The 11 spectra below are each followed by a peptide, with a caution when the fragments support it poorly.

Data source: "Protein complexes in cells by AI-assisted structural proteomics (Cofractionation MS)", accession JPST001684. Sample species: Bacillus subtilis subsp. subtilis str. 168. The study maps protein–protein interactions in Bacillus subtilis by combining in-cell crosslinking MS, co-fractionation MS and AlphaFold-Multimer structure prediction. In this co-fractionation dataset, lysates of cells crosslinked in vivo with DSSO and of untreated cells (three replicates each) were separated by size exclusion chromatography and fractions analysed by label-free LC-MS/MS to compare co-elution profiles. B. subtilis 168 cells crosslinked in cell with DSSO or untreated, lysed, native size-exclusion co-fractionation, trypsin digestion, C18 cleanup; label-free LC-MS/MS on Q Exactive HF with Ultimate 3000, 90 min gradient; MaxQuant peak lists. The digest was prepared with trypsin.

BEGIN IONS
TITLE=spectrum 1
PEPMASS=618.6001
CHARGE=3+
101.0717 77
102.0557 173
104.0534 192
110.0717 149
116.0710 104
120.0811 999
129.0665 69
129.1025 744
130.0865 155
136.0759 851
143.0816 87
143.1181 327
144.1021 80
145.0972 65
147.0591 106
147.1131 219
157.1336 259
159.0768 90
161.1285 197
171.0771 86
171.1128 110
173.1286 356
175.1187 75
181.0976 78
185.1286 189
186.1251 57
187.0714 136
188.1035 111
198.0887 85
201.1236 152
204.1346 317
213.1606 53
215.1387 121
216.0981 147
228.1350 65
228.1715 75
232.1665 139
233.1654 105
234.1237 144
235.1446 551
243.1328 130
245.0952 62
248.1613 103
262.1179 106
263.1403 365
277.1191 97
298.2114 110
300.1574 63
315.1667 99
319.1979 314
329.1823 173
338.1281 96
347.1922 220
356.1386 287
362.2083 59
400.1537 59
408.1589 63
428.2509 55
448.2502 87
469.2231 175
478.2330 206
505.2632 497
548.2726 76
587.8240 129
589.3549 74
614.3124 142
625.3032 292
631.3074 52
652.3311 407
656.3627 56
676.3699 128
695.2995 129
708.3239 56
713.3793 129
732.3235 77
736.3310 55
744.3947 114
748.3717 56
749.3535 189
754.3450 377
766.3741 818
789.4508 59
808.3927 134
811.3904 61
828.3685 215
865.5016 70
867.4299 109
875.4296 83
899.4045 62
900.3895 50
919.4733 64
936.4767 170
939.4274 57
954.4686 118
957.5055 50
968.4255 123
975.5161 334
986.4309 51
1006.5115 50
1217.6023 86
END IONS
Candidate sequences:
1) NTYGTGC[+71.0371]FMLM[+15.9949]NTGEK (0.85)
Protein match: Glycerol kinase (glpK, P18157)
Observed mass: 1852.778 Da
Fragment matches:
- y1, 147.1131
- y5, 548.2726
- y6, 695.2995
- y7, 808.3927
- y8, 939.4274
- b2, 216.0981
- y1-H2O, 129.1025
- y1-NH3, 130.0865
- y3-H2O, 315.1667
- y6-CH4SO, 631.3074
- y7-CH4SO, 744.3947
- y8-CH4SO, 875.4296
- b2-H2O, 198.0887
- a2, 188.1035
- imm(E), 102.0557
- imm(M), 104.0534
- imm(F), 120.0811
- imm(Y), 136.0759

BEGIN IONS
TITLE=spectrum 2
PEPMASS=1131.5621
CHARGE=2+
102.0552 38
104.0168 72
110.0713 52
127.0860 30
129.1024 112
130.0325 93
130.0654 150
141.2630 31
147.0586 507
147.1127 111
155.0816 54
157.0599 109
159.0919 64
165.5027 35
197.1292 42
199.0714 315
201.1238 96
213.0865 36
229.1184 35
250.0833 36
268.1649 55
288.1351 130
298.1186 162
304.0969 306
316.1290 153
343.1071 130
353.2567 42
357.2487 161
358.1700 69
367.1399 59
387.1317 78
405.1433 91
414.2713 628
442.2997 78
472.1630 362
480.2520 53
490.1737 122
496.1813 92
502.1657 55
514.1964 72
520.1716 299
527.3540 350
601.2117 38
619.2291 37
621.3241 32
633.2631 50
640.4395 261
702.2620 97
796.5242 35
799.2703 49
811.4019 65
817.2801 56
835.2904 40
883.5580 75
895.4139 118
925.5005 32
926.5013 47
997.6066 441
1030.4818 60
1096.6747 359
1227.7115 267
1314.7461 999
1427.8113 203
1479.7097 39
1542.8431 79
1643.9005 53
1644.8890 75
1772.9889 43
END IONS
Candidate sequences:
1) EWC[+71.0371]ETDISMVNSGVILGPLK (0.90)
Protein match: Uncharacterized metallophosphoesterase YunD (yunD, O32133)
Observed mass: 2261.110 Da
Fragment matches:
- y1, 147.1127
- y3, 357.2487
- y4, 414.2713
- y5, 527.3540
- y6, 640.4395
- y8, 796.5242
- y9, 883.5580
- y10, 997.6066
- y11, 1096.6747
- y12, 1227.7115
- y13, 1314.7461
- y14, 1427.8113
- y15, 1542.8431
- y16, 1643.9005
- b2, 316.1290
- b3, 490.1737
- b6, 835.2904
- y1-H2O, 129.1024
- b2-H2O, 298.1186
- b3-H2O, 472.1630
- b4-H2O, 601.2117
- b5-H2O, 702.2620
- b6-H2O, 817.2801
- a1, 102.0552
- a2, 288.1351
- int GP-CO, 127.0860
- int GP, 155.0816
- int IS, 201.1238
- int DI, 229.1184
- int LGP, 268.1649
- int C[+71.0371]E, 304.0969
- int VNSG, 358.1700
- int C[+71.0371]ET-H2O, 387.1317
- int C[+71.0371]ET, 405.1433
- int C[+71.0371]ETD, 520.1716
- imm(W), 159.0919

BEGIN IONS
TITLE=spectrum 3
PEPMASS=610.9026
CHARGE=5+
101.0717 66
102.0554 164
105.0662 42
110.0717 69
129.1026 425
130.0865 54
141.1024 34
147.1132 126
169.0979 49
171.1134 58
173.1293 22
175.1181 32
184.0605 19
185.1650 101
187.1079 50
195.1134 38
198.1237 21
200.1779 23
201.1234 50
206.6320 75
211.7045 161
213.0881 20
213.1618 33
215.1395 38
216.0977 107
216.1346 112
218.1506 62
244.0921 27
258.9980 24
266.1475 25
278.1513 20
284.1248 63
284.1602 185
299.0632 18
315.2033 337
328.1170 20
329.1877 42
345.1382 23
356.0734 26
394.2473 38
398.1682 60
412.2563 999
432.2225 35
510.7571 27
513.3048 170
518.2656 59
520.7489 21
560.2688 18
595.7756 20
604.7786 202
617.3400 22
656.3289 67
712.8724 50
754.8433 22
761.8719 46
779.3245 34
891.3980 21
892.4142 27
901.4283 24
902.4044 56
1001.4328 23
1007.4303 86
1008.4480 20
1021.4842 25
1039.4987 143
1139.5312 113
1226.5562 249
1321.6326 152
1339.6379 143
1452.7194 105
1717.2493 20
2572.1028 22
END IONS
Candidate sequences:
1) IENMREQHTSIISQESKPADNETPPAK (0.90)
Mass error: -0.3 ppm
Backbone bonds with an ion: 11 of 26
Protein match: Protein YloV (yloV, O34751)
Observed mass: 3049.477 Da
Residues whose order the peaks leave open: I1-Q7, H8-T9, S13-K17, P18-E22
Fragment matches:
- y1, 147.1132
- y2, 218.1506
- y3, 315.2033
- y4, 412.2563
- y4²⁺, 206.6320
- y5, 513.3048
- y10, 1039.4987
- b7, 901.4283
- b9, 1139.5312
- b10, 1226.5562
- b11, 1339.6379
- b12, 1452.7194
- y1-H2O, 129.1026
- y1-NH3, 130.0865
- y2-NH3, 201.1234
- y4-H2O, 394.2473
- b10-H2O²⁺, 604.7786
- b11-H2O, 1321.6326
- b13-NH3²⁺, 761.8719
- a2, 215.1395
- int PA-CO, 141.1024
- int PA, 169.0979
- int PP, 195.1134
- int SK-H2O, 198.1237
- int SQ, 216.0977
- int SK, 216.1346
- int EN, 244.0921
- int PAD, 284.1248
- int PADN, 398.1682
- imm(Q), 101.0717
- imm(E), 102.0554
- imm(H), 110.0717

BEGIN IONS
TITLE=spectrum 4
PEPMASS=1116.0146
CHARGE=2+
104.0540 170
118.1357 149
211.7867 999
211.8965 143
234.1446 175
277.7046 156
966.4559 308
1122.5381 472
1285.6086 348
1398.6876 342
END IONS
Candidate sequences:
1) GTMEEADVLYGVTMQESGVSK (0.90)
Mass error: +0.6 ppm
Backbone bonds with an ion: 5 of 20
Protein match: Chromosome partition protein Smc (smc, P51834)
Observed mass: 2230.015 Da
Residues whose order the peaks leave open: G1-V8, G11-V12, T13-V19, S20-K21
Fragment matches:
- y2, 234.1446
- y9, 966.4559
- y11, 1122.5381
- y12, 1285.6086
- y13, 1398.6876
- imm(M), 104.0540

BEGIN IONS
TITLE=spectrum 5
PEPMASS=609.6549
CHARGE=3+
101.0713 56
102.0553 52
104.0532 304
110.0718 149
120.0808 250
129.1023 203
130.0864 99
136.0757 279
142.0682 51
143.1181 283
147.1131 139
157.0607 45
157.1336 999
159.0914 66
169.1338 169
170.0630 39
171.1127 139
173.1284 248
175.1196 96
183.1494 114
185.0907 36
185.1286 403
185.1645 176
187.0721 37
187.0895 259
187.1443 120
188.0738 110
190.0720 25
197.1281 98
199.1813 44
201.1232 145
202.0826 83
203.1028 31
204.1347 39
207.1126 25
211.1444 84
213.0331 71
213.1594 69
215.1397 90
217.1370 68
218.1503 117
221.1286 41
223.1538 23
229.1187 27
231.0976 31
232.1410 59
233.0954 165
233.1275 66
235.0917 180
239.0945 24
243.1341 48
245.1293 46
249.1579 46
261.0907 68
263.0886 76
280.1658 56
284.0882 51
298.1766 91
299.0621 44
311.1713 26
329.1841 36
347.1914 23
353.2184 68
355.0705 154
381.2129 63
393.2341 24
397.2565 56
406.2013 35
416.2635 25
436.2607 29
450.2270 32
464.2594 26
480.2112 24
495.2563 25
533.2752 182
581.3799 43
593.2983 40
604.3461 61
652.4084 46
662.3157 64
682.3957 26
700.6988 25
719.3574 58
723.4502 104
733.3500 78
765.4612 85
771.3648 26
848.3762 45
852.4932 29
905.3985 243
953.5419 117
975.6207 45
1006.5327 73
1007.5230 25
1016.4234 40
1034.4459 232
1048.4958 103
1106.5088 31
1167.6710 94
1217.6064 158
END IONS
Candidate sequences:
1) MMSNPVTITEAAALHIK (0.90)
Mass error: -0.1 ppm
Backbone bonds with an ion: 10 of 16
Observed mass: 1825.943 Da
Residues whose order the peaks leave open: S3-N4, P5-V6, T7-I8, A13-L14, H15-I16
Fragment matches:
- y1, 147.1131
- y3, 397.2565
- y5, 581.3799
- y6, 652.4084
- y7, 723.4502
- y8, 852.4932
- y9, 953.5419
- y11, 1167.6710
- y13²⁺, 682.3957
- b2, 263.0886
- y1-H2O, 129.1023
- y1-NH3, 130.0864
- a2, 235.0917
- imm(E), 102.0553
- imm(M), 104.0532
- imm(H), 110.0718

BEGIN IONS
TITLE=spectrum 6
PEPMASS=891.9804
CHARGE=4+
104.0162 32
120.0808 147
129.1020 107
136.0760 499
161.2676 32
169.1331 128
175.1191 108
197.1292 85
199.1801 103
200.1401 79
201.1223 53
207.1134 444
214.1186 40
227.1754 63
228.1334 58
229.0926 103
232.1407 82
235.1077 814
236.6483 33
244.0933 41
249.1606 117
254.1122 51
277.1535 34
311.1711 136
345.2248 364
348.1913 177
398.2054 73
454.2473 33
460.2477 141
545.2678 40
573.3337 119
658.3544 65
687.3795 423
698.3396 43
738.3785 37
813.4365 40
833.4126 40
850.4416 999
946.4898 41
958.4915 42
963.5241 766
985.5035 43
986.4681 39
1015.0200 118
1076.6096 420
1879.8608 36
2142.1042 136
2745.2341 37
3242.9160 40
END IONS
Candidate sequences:
1) AYLPVNSFLGETVDGIKETINNLLLYNIDLGR (0.90)
Mass error: +1.4 ppm
Backbone bonds with an ion: 12 of 31
Protein match: Ribosomal protein L11 methyltransferase (prmA, P54460)
Observed mass: 3563.892 Da
Residues whose order the peaks leave open: A1-Y2, P4-N6, S7-L23
Fragment matches:
- y1, 175.1191
- y2, 232.1407
- y3, 345.2248
- y4, 460.2477
- y5, 573.3337
- y6, 687.3795
- y7, 850.4416
- y8, 963.5241
- y9, 1076.6096
- b2, 235.1077
- b3, 348.1913
- b6, 658.3544
- y7-NH3, 833.4126
- b18-H2O²⁺, 958.4915
- a2, 207.1134
- int PV-CO, 169.1331
- int PV, 197.1292
- int LL-CO, 199.1801
- int IN-CO, 200.1401
- int TV, 201.1223
- int VN, 214.1186
- int LL, 227.1754
- int IN, 228.1334
- int NN, 229.0926
- int YL-CO, 249.1606
- int YL, 277.1535
- int PVN, 311.1711
- int PVNS, 398.2054
- int PVNSF, 545.2678
- imm(F), 120.0808
- imm(Y), 136.0760

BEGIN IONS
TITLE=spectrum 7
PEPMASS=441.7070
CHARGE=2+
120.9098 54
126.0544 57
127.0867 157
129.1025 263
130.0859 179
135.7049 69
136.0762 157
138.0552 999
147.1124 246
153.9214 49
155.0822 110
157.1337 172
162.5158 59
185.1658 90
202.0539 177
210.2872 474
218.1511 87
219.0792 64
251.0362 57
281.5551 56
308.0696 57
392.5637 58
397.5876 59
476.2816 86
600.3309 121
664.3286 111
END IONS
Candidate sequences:
1) AM[Oxidation]IDM[Oxidation]AAK (0.90)
Mass error: +0.9 ppm
Backbone bonds with an ion: 3 of 7
Protein match: DNA polymerase I (polA, O34996)
Observed mass: 881.399 Da
Residues whose order the peaks leave open: A1-M2, I3-A6
Fragment matches:
- y1, 147.1124
- y2, 218.1511
- y6, 664.3286
- b2, 219.0792
- y1-H2O, 129.1025
- y1-NH3, 130.0859
- y6-CH4SO, 600.3309
- b2-CH4SO, 155.0822

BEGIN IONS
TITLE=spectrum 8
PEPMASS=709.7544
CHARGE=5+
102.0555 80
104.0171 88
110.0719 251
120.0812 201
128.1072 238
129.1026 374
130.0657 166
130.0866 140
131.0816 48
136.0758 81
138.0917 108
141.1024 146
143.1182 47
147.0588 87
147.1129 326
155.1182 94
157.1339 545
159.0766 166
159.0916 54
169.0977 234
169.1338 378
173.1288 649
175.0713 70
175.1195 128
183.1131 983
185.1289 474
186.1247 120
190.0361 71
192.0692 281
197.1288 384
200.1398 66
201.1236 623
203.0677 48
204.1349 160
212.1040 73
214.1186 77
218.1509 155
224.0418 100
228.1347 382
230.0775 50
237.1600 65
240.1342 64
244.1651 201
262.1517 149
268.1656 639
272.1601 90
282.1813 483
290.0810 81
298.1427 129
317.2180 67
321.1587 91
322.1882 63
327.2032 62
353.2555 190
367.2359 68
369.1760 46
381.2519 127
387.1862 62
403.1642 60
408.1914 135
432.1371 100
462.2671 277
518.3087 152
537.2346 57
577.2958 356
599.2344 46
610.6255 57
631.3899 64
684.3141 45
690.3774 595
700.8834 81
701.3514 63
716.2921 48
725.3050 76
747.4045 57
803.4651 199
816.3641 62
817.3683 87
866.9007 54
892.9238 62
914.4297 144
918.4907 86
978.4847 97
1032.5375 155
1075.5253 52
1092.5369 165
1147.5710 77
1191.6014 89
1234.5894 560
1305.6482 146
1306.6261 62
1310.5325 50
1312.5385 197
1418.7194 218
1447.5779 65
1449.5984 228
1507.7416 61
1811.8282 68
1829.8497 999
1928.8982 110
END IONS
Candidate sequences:
1) TGIDC[+71.0371]LAPALGSVHGPYKGEPNLGFKEM[+15.9949]EEIGK (0.60)
Observed mass: 3543.736 Da
Fragment matches:
- y1, 147.1129
- y2, 204.1349
- y3, 317.2180
- y13, 1507.7416
- b2, 159.0766
- b3, 272.1601
- b4, 387.1862
- y1-H2O, 129.1026
- y1-NH3, 130.0866
- y2-H2O, 186.1247
- b4-H2O, 369.1760
- a2, 131.0816
- a3, 244.1651
- imm(E), 102.0555
- imm(H), 110.0719
- imm(F), 120.0812
- imm(Y), 136.0758

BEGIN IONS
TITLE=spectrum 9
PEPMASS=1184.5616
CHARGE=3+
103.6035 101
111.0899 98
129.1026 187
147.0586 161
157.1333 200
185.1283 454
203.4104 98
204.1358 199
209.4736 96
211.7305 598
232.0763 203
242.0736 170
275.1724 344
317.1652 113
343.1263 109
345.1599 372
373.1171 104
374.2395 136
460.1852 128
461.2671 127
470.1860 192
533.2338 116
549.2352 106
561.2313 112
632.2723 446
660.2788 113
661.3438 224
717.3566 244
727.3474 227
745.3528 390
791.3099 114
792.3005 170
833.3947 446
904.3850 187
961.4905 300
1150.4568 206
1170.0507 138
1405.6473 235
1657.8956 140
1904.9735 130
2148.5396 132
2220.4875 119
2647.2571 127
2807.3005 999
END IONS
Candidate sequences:
1) LATDC[+71.0371]GIPEENC[+71.0371]FIMDNGEVLALKGDEASVAGK (0.90)
Protein match: Ribonuclease J1 (rnjA, Q45493)
Observed mass: 3550.663 Da
Fragment matches:
- y2, 204.1358
- y3, 275.1724
- y4, 374.2395
- y5, 461.2671
- y7, 661.3438
- y9, 833.3947
- y10, 961.4905
- y17, 1657.8956
- y26, 2807.3005
- b2, 185.1283
- b6, 632.2723
- b7, 745.3528
- y1-H2O, 129.1026
- b7-H2O, 727.3474
- a2, 157.1333
- a7, 717.3566
- int C[+71.0371]G, 232.0763
- int C[+71.0371]GI, 345.1599
- int DC[+71.0371]GI, 460.1852
- int PEEN, 470.1860

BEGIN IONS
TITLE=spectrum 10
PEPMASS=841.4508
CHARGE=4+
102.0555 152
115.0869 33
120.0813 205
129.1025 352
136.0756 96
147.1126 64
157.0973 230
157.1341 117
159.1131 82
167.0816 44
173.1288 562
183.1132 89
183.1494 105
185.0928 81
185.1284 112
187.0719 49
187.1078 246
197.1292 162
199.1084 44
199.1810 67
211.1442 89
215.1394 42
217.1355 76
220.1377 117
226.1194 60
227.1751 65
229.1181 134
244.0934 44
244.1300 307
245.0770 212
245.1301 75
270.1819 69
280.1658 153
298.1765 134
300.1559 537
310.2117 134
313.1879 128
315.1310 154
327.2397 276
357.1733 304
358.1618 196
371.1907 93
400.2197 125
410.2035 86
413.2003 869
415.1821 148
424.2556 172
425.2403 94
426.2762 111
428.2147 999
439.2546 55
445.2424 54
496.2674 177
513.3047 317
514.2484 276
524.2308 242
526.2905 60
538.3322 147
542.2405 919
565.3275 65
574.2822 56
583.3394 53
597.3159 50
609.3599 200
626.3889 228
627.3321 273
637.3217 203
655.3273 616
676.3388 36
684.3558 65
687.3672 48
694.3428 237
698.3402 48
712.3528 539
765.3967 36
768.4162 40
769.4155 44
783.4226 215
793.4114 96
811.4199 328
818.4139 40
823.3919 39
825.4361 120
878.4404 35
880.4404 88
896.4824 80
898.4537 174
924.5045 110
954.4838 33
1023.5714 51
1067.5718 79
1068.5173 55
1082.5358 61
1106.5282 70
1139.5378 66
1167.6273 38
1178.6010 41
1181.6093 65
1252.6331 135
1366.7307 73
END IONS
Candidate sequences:
1) LLVNEQLNVPLIGFSGAPFTLASYMIEGGPSK (0.90)
Mass error: +3.2 ppm
Backbone bonds with an ion: 11 of 31
Protein match: Uroporphyrinogen decarboxylase (hemE, P32395)
Observed mass: 3361.774 Da
Residues whose order the peaks leave open: V3-N8, P10-T20, S23-Y24, G28-S31
Fragment matches:
- y1, 147.1126
- y5, 445.2424
- y6, 574.2822
- y7, 687.3672
- y8, 818.4139
- y10, 1068.5173
- y11, 1139.5378
- y12, 1252.6331
- b2, 227.1751
- b8, 924.5045
- b9, 1023.5714
- y1-H2O, 129.1025
- y3-H2O, 313.1879
- y3-H2O²⁺, 157.0973
- y4-NH3, 371.1907
- y5-NH3, 428.2147
- a2, 199.1810
- imm(E), 102.0555
- imm(F), 120.0813
- imm(Y), 136.0756

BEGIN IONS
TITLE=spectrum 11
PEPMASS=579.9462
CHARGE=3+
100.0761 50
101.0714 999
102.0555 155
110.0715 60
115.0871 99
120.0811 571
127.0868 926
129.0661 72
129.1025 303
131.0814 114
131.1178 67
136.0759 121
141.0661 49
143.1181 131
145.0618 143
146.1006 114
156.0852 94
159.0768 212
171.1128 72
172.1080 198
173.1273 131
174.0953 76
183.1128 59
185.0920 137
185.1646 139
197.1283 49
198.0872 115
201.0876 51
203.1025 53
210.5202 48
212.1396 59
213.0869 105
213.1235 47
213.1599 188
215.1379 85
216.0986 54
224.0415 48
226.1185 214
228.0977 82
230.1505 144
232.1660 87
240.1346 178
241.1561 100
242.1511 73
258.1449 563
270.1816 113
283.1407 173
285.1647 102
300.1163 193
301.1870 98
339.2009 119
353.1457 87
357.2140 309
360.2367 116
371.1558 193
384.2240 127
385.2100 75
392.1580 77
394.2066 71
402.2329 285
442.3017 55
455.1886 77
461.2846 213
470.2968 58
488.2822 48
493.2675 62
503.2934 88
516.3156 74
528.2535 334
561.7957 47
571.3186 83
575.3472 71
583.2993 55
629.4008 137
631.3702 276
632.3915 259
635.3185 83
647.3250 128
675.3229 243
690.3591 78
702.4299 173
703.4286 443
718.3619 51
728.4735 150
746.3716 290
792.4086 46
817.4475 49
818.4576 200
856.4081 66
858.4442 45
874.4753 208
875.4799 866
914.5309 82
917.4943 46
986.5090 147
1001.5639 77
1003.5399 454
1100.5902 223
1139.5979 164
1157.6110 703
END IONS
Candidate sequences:
1) RQENFAEEVM[Oxidation]NQVK (0.90)
Mass error: +0.9 ppm
Backbone bonds with an ion: 5 of 13
Protein match: Elongation factor Ts (tsf, P80700)
Observed mass: 1736.817 Da
Residues whose order the peaks leave open: R1-Q2, E3-N4, A6-V9, N11-K14
Fragment matches:
- y4, 488.2822
- y5, 635.3185
- b2, 285.1647
- b4, 528.2535
- b5, 675.3229
- y1-H2O, 129.1025
- y3-NH3, 357.2140
- y5-CH4SO, 571.3186
- a5, 647.3250
- imm(Q), 101.0714
- imm(E), 102.0555
- imm(F), 120.0811